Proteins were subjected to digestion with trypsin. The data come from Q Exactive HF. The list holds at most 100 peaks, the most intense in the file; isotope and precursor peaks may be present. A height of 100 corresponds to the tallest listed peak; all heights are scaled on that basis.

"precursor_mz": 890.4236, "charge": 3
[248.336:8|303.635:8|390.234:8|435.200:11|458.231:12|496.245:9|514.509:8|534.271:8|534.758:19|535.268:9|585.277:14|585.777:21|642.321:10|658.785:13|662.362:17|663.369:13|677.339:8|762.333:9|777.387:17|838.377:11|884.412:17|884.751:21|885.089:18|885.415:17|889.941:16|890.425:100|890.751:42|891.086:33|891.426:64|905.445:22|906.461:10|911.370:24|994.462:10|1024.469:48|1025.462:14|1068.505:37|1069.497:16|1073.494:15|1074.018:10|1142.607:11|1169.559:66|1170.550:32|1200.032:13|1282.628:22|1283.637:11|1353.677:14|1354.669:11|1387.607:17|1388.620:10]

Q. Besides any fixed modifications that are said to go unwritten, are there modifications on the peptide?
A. No modifications to list.

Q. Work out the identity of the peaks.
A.
ion	m/z
y(3)+ +MER	435.200
y(4)+ +V	534.271
y(5)+ +K	662.362
y(6)+ +D	777.387
y(7)+ +Q	905.445
y(8)+ +Y	1068.505
y(8)++	534.758
y(9)+ +T	1169.559
y(9)++	585.277
y(10)+ +L	1282.628
y(11)+ +A	1353.677
y(11)++	677.339
y(16)++	994.462
y(18)++ +SA	1073.494
b(9)+	911.370
b(10)+ +L	1024.469
b(12)++ +YE	658.785
b(13)+ +A	1387.607
p-H2O+++	884.412
y(5)+ M+1	663.369
p-H2O+++ M+1	884.751
p-H2O+++ M+2	885.089
y(10)+ M+1	1283.637
b(13)+ M+1	1388.620

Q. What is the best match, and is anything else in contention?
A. GTLDHSADNLYEALTYQDKVMER
Assignment confidence: very high, 99%
Also possible: none

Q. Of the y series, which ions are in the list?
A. y3, y4, y5, y6, y7, y8, y9, y10, y11, y16 and y18.

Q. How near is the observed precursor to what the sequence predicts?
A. Calc. m/z 890.4219, error +1.9 ppm.

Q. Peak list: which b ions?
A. b9, b10, b12 and b13.